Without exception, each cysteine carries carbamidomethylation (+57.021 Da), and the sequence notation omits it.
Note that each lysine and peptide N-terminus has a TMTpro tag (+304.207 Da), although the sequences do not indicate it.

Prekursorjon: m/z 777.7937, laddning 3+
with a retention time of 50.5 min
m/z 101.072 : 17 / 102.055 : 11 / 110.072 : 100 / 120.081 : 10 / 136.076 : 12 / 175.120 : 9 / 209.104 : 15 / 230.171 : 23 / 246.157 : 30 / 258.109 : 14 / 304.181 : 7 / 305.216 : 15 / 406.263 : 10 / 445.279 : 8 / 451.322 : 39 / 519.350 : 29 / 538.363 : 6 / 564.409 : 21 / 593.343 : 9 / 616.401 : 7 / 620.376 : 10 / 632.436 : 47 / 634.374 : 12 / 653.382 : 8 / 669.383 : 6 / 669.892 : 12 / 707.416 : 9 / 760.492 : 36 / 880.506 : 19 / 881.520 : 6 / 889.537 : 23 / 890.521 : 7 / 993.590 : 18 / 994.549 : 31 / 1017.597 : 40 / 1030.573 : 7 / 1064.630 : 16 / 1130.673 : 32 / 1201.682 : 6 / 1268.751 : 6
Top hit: TLLQEQLHALSNDIK
Certainty: 99%
Other candidates: none
PTMs: only the fixed ones
Theoretical neutral mass: 2330.3455 Da
Precursor mass error: +5.9 ppm
Backbone bonds with an ion: 12 of 14
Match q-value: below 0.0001
From protein: WD repeat-containing protein 11 (Wdr11, Q8K1X1)
Measured neutral mass: 2330.359 Da
Ion assignments:
ion	m/z
imm H	110.072
b3	632.436
b6	1017.597
y1	451.322
b4	760.492
b7	1130.673
b2	519.350
b5	889.537
y2	564.409
y5	880.506
y6	993.590
imm Q	101.072
y7	1064.630
int(HA)	209.104
whole tag	305.216
int(QE)	258.109
b8++	634.374
b9++	669.892
imm E	102.055
b1	406.263
y8	1201.682

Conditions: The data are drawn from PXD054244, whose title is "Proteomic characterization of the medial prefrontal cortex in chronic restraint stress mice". Species of origin: Mus musculus. The sample: material: medial prefrontal cortex. Enzymatic digestion was performed using trypsin. The instrument was Orbitrap Fusion Lumos.